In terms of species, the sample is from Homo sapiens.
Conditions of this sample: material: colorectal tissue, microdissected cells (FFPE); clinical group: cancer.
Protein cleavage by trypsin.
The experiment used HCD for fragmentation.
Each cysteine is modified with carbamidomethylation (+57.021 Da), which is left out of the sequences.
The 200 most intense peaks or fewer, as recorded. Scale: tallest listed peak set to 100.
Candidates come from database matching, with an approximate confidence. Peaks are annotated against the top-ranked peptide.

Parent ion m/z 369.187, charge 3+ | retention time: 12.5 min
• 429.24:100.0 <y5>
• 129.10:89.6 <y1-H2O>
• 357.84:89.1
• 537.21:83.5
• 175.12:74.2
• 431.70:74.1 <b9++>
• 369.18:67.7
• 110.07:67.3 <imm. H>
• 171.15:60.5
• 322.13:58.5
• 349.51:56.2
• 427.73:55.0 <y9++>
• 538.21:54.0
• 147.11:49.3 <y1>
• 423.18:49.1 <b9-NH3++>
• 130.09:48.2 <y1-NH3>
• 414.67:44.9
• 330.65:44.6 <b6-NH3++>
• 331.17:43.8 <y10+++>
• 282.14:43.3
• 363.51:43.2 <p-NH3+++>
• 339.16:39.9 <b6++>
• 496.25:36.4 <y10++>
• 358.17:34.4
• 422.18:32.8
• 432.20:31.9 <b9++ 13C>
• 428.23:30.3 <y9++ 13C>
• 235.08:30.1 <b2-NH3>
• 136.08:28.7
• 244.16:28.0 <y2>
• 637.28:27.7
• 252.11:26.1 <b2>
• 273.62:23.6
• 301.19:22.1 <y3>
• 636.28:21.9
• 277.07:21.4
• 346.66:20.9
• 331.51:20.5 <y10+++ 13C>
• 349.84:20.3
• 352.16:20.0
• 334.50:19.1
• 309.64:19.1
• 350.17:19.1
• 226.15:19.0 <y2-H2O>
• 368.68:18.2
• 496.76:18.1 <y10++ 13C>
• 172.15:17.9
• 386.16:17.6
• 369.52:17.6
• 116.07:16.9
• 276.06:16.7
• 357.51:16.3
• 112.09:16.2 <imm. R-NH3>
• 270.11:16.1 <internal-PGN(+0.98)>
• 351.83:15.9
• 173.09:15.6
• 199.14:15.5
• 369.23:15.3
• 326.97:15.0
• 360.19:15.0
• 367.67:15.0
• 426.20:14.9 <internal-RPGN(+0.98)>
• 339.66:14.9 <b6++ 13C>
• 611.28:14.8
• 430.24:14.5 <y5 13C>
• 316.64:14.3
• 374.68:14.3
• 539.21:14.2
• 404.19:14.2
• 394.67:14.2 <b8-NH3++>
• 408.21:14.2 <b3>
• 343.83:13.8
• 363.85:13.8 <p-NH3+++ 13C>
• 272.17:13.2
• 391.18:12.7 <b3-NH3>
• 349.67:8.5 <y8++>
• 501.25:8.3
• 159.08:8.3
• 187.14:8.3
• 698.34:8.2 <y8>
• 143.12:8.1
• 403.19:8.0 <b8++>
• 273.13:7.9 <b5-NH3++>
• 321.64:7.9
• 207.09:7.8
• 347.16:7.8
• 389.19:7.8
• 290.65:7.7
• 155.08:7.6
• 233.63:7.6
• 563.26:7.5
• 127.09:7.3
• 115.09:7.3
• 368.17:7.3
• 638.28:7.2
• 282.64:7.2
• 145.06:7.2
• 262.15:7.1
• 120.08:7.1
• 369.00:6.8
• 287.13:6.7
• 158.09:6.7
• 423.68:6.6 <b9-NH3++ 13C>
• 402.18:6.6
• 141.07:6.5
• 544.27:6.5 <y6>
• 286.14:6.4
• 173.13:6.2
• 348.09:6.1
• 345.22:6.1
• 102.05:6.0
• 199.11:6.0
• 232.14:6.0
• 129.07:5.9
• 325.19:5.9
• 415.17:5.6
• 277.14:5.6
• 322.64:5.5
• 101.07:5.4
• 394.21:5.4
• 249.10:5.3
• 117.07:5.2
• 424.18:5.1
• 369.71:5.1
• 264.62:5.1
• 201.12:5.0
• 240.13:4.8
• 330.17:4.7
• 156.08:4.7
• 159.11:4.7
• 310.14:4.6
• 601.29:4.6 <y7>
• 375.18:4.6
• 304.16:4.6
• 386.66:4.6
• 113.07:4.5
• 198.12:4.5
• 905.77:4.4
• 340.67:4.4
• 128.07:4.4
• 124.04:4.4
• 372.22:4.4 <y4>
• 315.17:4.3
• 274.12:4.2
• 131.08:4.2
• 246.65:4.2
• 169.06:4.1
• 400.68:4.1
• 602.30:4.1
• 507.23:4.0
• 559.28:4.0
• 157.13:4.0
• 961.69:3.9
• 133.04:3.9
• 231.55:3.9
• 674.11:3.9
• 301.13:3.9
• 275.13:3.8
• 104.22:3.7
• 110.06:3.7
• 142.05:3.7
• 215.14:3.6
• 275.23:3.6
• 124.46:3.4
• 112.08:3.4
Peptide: NHRPGN(+0.98)GAGPK (confidence 0.99)
Elemental formula: C45H72N18O15
Theoretical neutral mass: 1104.5425 Da
Explained intensity: 40%
Bond coverage: 10 of 10
Precursor neutral mass: 1104.539 Da